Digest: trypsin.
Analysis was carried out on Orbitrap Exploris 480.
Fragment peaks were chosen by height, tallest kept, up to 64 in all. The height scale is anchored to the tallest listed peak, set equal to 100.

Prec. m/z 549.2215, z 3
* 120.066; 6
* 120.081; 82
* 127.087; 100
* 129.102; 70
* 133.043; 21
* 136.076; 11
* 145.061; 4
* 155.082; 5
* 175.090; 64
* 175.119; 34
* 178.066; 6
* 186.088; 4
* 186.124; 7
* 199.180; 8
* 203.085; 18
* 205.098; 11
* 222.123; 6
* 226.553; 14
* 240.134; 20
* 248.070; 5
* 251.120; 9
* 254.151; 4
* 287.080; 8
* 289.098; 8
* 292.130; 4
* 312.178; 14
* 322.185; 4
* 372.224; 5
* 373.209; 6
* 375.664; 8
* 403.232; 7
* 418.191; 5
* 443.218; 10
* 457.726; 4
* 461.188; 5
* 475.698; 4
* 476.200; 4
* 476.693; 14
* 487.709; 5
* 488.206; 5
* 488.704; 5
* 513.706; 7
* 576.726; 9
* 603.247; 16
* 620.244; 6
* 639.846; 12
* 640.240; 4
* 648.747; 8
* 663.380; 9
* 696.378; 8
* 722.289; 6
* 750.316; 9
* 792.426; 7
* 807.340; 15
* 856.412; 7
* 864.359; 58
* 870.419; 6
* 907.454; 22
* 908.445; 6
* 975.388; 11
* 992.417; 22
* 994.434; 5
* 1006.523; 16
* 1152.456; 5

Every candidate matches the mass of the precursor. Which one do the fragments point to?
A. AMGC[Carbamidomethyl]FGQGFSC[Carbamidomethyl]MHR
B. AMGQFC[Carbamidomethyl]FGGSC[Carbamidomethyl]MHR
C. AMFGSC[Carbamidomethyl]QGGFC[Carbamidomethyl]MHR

AMFGSC[Carbamidomethyl]QGGFC[Carbamidomethyl]MHR, labeled C.

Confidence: almost certain, 99%
Peaks accounted for:
- imm F, 120.08
- imm C(cam), 133.04
- internal-GS, 145.06
- a2, 175.09
- y1, 175.12
- internal-QG, 186.09
- b2, 203.09
- internal-FG, 205.10
- internal-SC[Carbamidomethyl], 248.07
- internal-C[Carbamidomethyl]Q, 289.10
- internal-FGS, 292.13
- y2, 312.18
- y5²⁺, 375.66
- y3, 443.22
- b5-H2O, 476.20
- y9²⁺, 576.73
- y4, 603.25
- y10²⁺, 620.24
- y11-NH3²⁺, 640.24
- y11²⁺, 648.75
- y12²⁺, 722.29
- y5, 750.32
- y6, 807.34
- y7, 864.36
- y8-NH3, 975.39
- y8, 992.42
- y9, 1152.46